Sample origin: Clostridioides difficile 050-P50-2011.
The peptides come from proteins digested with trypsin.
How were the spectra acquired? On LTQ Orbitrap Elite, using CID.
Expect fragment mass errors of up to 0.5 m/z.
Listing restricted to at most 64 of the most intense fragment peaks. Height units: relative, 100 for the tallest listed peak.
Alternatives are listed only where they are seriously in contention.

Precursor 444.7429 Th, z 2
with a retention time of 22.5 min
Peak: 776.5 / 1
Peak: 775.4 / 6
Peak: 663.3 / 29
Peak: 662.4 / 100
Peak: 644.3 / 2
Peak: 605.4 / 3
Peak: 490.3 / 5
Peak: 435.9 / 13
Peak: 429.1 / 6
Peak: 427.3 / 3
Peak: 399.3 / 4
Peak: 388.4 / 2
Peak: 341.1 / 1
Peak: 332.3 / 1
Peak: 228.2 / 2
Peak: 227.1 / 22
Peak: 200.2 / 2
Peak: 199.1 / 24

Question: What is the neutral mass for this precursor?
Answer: 887.471 Da, where the mass equals 2 times (m/z − 1.00728).

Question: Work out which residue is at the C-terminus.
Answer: It is lysine (K).

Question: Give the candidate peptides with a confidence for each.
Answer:
1) LLGDGTANK (almost certain, 99%)

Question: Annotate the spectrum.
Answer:
ion	m/z
y(7)	662.4
y(7) isotope	663.3
a(2)	199.1
b(2)	227.1
prec-H2O²⁺	435.9
y(8)	775.4
y(5)	490.3
b(4)	399.3
y(6)	605.4
y(8)²⁺	388.4
y(7)-H2O	644.3
y(8) isotope	776.5
y(3)	332.3

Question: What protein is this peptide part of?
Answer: Alanine:cation symporter family protein (KRQ00_001187, A0A9P3YNK2), residues 56 to 64; the same sequence is also encoded elsewhere (other genes: 6).